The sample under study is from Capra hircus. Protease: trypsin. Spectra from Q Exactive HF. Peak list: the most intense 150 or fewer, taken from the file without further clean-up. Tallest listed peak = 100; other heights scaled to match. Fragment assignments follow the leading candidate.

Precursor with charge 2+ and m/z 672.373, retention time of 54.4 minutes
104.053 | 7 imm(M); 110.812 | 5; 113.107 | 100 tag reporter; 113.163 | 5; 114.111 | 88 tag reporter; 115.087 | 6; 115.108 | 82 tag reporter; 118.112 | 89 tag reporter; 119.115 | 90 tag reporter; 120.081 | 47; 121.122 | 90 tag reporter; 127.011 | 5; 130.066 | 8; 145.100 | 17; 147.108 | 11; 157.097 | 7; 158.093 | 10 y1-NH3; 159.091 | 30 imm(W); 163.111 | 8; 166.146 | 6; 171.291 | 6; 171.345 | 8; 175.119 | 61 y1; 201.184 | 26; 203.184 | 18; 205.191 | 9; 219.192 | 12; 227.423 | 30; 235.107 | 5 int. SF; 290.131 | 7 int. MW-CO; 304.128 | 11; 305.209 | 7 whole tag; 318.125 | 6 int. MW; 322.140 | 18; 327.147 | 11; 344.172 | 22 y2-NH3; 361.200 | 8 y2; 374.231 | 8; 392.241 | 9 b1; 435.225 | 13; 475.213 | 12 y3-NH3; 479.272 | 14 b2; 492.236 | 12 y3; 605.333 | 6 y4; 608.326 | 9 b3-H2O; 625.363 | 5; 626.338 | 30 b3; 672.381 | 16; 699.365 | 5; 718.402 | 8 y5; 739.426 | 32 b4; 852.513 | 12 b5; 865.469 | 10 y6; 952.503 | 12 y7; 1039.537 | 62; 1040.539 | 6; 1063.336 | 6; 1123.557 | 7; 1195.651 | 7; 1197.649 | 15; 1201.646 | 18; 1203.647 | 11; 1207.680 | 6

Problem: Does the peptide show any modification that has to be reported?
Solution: Yes. To be listed: an iTRAQ 8-plex tag on the N-terminus.

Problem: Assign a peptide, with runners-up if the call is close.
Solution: [+304.2054]-SSFLIMWR
Confidence: almost certain

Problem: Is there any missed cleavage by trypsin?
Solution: Missed cleavages: none.

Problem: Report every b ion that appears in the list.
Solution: b1, b2, b3, b4 and b5.

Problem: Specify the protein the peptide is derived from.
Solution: Vacuolar protein-sorting-associated protein 25 (A0A8C2P8P4), residues 95 to 102; it is shared, with other genes numbering 1.

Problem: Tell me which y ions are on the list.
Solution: y1, y2, y3, y4, y5, y6 and y7.